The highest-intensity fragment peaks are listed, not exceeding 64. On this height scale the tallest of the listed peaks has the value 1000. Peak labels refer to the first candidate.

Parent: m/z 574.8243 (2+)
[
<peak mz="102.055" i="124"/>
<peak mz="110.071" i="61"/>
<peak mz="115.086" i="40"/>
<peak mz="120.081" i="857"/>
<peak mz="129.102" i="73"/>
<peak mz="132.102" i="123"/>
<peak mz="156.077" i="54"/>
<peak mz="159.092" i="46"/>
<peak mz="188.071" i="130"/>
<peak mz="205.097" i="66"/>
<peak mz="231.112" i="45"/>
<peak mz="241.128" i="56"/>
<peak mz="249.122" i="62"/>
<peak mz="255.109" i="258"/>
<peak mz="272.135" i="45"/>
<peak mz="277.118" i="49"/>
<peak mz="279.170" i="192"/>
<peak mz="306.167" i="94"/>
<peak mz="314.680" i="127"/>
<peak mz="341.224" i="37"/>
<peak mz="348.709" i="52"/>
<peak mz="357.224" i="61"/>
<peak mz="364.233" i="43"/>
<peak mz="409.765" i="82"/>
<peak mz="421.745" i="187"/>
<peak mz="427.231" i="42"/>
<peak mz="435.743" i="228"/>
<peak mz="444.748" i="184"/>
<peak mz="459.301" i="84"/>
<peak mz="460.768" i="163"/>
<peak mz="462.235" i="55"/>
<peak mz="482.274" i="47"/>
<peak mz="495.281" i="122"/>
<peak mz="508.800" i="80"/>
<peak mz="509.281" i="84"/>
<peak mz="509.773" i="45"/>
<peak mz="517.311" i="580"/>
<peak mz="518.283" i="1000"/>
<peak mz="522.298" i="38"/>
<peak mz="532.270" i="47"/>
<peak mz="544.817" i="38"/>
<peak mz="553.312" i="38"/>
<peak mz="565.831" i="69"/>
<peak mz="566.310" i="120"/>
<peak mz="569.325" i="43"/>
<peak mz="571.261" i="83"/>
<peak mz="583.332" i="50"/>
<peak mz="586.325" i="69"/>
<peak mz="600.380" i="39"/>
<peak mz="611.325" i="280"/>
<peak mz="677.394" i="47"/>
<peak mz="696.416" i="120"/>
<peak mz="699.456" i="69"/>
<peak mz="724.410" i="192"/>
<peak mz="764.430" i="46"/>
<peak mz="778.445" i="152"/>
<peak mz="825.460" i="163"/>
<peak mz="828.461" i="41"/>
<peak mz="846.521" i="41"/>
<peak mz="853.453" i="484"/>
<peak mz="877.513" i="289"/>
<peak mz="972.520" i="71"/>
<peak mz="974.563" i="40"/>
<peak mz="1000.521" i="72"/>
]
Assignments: 132.102 [y(1) +L], 279.170 [y(2) +F], 677.394 [y(5) +RLE], 778.445 [y(6) +T], 877.513 [y(7) +V], 517.311 [y(8)++ +R], 272.135 [b(2) +DR], 314.680 [b(5)++ +VTR], 435.743 [b(7)++ +LE], 509.281 [b(8)++ +F], 508.800 [y(8)-NH3++], 255.109 [b(2)-NH3], 611.325 [b(5)-NH3], 306.167 [b(5)-NH3++], 724.410 [b(6)-NH3], 853.453 [b(7)-NH3], 427.231 [b(7)-NH3++], 1000.521 [b(8)-NH3], 566.310 [p-NH3++], 249.122 [int(EF-CO)], 277.118 [int(EF)], 357.224 [int(RVT)], 102.055 [immonium E], 120.081 [immonium F]
Sequence: DRVTRLEFL (0.99)
PTMs: none | Mass error: -0.8 ppm | Explained intensity: 55% | Bond coverage: 7 of 8 | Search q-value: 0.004 | From protein: WD repeat-containing protein 46 (WDR46, O15213) | Residues: 276-284 | Taxon: Homo sapiens | Measured neutral mass: 1147.634 Da | Residues the ladder does not order: L6-E7

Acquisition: Sample source (organism): Homo sapiens. The sample: material: peripheral blood mononuclear cells; clinical group: acute myeloid leukemia; extract: HLA-bound peptides (immunoprecipitation). Protease digestion: not performed. Fragmentation method: HCD.